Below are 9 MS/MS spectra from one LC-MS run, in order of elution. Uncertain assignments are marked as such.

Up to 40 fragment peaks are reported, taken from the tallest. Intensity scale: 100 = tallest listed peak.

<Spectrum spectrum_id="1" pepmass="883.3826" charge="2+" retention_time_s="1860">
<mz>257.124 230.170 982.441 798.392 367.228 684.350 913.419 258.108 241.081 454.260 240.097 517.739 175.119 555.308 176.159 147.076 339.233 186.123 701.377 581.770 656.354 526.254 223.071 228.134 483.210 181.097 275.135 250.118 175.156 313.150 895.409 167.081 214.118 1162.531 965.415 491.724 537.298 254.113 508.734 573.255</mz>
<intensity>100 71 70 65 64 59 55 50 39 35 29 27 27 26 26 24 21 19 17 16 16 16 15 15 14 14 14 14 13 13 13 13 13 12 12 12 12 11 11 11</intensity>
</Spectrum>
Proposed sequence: [TMT6plex]-HSTENDS[Phospho]PTNVQQ
Estimated confidence: confident
Matched intensity: 70%
Fragment assignments: y2-18 (257.12) | cleaved tag (230.17) | b7-98 (982.44) | b5 (798.39) | b1 (367.23) | b4 (684.35) | b6 (913.42) | y2-17 (258.11) | b2 (454.26) | b3 (555.31) | y1 (147.08) | a1 (339.23) | internal-NV-28 (186.12) | a4 (656.35) | internal-VQ (228.13) | y2 (275.14) | internal-PTN (313.15) | b6-18 (895.41) | internal-NV (214.12) | b7-98^2+ (491.72) | b3-18 (537.30)

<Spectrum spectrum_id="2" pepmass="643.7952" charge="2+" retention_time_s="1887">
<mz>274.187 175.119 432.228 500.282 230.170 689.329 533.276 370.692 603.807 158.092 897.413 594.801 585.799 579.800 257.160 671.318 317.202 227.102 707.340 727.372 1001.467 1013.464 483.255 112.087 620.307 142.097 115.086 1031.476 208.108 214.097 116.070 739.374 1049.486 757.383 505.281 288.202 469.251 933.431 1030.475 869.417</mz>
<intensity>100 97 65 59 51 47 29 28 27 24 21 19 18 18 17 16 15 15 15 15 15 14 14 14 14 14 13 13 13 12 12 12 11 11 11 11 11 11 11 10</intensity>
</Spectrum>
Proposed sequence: [TMT6plex]-SDTSS[Phospho]PEVR
Estimated confidence: confident
Matched intensity: 64%
Fragment assignments: y2 (274.19) | y1 (175.12) | b2 (432.23) | y4 (500.28) | cleaved tag (230.17) | b5-98 (689.33) | b3 (533.28) | y1-17 (158.09) | parent-98^2+ (594.80) | y2-17 (257.16) | b1 (317.20) | internal-PE (227.10) | y4-17 (483.26) | imm. R-17 (112.09) | b4 (620.31) | y7-98 (757.38) | a3 (505.28)

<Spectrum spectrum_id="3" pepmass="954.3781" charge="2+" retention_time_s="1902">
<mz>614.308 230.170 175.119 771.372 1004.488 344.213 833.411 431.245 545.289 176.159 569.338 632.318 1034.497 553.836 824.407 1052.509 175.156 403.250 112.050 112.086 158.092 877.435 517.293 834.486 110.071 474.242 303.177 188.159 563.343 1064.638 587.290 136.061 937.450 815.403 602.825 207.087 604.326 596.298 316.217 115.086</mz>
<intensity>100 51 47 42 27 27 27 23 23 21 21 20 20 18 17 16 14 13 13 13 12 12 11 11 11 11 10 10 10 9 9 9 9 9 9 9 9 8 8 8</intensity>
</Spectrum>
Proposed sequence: [TMT6plex]-NSNSPPS[Phospho]PSS[Phospho]M[Oxidation]NQR
Estimated confidence: possible
Next best: [TMT6plex]-NSNSPPS[Phospho]PS[Phospho]SM[Oxidation]NQR (unlikely); [TMT6plex]-NSNSPPSPS[Phospho]S[Phospho]M[Oxidation]NQR (unlikely)
Fragment assignments, assuming the first: b4-18 (614.31) | cleaved tag (230.17) | y1 (175.12) | b1 (344.21) | b2 (431.25) | b3 (545.29) | b4 (632.32) | a2 (403.25) | imm. R-17 (112.09) | y1-17 (158.09) | a3 (517.29) | y2 (303.18) | a4 (604.33) | a1 (316.22)

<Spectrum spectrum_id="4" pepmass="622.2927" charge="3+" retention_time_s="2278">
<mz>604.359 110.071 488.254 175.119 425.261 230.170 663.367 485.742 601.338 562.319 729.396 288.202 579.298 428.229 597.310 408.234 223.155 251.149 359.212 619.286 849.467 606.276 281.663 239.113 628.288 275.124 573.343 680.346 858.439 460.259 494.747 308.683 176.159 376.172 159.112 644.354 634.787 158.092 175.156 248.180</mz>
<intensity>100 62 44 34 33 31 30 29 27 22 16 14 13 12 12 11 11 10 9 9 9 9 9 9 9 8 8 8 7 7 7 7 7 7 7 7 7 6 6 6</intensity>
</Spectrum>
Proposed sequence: [TMT6plex]-EEIQETQT[Phospho]PTHSR
Estimated confidence: likely
Next best: [TMT6plex]-EEIQETQTPT[Phospho]HSR (unlikely); [TMT6plex]-EEIQETQTPTHS[Phospho]R (unlikely)
Fragment assignments, assuming the first: imm. H (110.07) | b2 (488.25) | y1 (175.12) | cleaved tag (230.17) | b3 (601.34) | b4 (729.40) | y5-18 (579.30) | y5 (597.31) | b1 (359.21) | a3 (573.34) | y6-98 (680.35) | b5 (858.44) | a2 (460.26) | y1-17 (158.09)

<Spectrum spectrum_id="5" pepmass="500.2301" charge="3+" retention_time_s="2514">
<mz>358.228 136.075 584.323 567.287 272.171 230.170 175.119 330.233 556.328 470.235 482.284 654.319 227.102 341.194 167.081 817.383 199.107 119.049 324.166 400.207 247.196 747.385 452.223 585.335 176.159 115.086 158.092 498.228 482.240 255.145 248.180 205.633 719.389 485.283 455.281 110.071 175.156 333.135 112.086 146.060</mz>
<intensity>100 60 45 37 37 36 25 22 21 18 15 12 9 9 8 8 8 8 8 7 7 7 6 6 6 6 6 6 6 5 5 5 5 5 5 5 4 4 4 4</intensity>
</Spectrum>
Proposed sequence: [TMT6plex]-QPEYSPES[Phospho]PR
Estimated confidence: confident
Matched intensity: 74%
Fragment assignments: b1 (358.23) | imm. Y (136.08) | b3 (584.32) | y2 (272.17) | cleaved tag (230.17) | y1 (175.12) | a1 (330.23) | a3 (556.33) | y4-98 (470.24) | y6-98 (654.32) | internal-PE (227.10) | y3-98 (341.19) | b5-17 (817.38) | internal-PE-28 (199.11) | b4 (747.39) | y1-17 (158.09) | y2-17 (255.15) | a4 (719.39) | b2 (455.28) | y5^2+ (333.14) | imm. R-17 (112.09)

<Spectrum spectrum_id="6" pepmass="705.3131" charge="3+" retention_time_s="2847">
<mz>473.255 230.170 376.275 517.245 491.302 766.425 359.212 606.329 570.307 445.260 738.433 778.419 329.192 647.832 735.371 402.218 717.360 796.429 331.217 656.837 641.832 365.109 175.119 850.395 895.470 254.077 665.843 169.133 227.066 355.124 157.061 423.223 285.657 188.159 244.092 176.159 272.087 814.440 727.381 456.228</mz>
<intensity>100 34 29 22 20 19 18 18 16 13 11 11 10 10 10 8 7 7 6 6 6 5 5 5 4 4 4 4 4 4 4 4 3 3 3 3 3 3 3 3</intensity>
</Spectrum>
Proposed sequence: [TMT6plex]-ENPPVEDS[Phospho]SDEDDK[TMT6plex]
Estimated confidence: possible
Next best: [TMT6plex]-ENPPVEDSS[Phospho]DEDDK[TMT6plex] (possible)
Fragment assignments, assuming the first: b2 (473.26) | cleaved tag (230.17) | y1 (376.28) | y2 (491.30) | b5 (766.43) | b1 (359.21) | y3 (606.33) | b3 (570.31) | a2 (445.26) | a5 (738.43) | y4 (735.37) | y4-18 (717.36) | a1 (331.22) | y5 (850.40) | b6 (895.47) | internal-PPVE (423.22) | b2-17 (456.23)

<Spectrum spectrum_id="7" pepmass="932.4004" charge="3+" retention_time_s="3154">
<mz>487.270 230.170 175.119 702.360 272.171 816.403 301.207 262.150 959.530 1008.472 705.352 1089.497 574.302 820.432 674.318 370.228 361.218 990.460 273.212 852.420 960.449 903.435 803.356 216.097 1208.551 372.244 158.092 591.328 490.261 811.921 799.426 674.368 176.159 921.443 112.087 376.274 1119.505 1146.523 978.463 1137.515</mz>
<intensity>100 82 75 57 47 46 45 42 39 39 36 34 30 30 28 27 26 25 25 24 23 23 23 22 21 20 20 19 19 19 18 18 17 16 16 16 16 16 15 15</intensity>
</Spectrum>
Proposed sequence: [TMT6plex]-AADSQNSGEGNTGAAESS[Phospho]FSQEVSR
Estimated confidence: probable
Matched intensity: 72%
Fragment assignments: b3 (487.27) | cleaved tag (230.17) | y1 (175.12) | b5 (702.36) | b6 (816.40) | b1 (301.21) | y2 (262.15) | y9-98 (1008.47) | y6 (705.35) | b9 (1089.50) | b4 (574.30) | y3 (361.22) | a1 (273.21) | y7 (852.42) | b8 (960.45) | b7 (903.44) | internal-SQ (216.10) | y11-98 (1208.55) | b2 (372.24) | y1-17 (158.09) | y4 (490.26) | a5 (674.37) | y8-98 (921.44) | imm. R-17 (112.09) | b10 (1146.52) | y10-98 (1137.52)

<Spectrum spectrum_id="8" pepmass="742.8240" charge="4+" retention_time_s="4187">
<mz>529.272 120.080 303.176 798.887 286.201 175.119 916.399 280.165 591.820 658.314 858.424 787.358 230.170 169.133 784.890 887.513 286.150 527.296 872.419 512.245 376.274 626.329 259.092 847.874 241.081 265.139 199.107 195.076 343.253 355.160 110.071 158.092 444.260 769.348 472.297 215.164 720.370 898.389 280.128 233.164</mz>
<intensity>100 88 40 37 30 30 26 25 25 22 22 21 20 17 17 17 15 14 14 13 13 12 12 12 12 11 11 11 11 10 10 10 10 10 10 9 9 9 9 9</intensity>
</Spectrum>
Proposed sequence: [TMT6plex]-LESTARPS[Phospho]ESS[Phospho]EEFLEEEPEQR
Estimated confidence: possible
Next best: [TMT6plex]-LESTARPS[Phospho]ES[Phospho]SEEFLEEEPEQR (possible)
Fragment assignments, assuming the first: y4 (529.27) | imm. F (120.08) | y2 (303.18) | y1 (175.12) | y7 (916.40) | b9-98^2+ (591.82) | y5 (658.31) | y6 (787.36) | cleaved tag (230.17) | b6 (887.51) | y2-17 (286.15) | b8-98^2+ (527.30) | y4-17 (512.25) | internal-EE (259.09) | b13-98^2+ (847.87) | internal-EE-18 (241.08) | y4^2+ (265.14) | b1 (343.25) | internal-PEQ (355.16) | y1-17 (158.09) | b6^2+ (444.26) | y6-18 (769.35) | b2 (472.30) | y7-18 (898.39)

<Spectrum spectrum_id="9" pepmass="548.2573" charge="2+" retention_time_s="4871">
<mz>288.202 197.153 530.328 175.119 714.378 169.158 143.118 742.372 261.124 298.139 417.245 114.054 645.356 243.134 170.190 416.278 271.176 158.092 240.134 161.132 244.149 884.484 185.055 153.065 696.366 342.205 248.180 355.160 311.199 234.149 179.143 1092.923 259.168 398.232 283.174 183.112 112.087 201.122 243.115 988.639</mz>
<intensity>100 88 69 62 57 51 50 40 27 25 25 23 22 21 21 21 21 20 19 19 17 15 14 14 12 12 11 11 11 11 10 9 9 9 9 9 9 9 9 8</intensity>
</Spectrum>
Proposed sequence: [Acetyl]-AGLS[Phospho]DLELR
Estimated confidence: confident
Matched intensity: 46%
Fragment assignments: y2 (288.20) | y4 (530.33) | y1 (175.12) | y6-98 (714.38) | y3 (417.25) | b1 (114.05) | y5 (645.36) | internal-LE (243.13) | y2-17 (271.18) | y1-17 (158.09) | y8-98 (884.48) | b2-18 (153.07) | imm. R-17 (112.09)

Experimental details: Organism: Homo sapiens. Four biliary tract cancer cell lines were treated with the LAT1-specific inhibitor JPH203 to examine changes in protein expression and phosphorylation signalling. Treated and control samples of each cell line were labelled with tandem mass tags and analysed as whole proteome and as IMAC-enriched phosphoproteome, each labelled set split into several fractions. Protease used: trypsin. The peptides were measured on Q Exactive.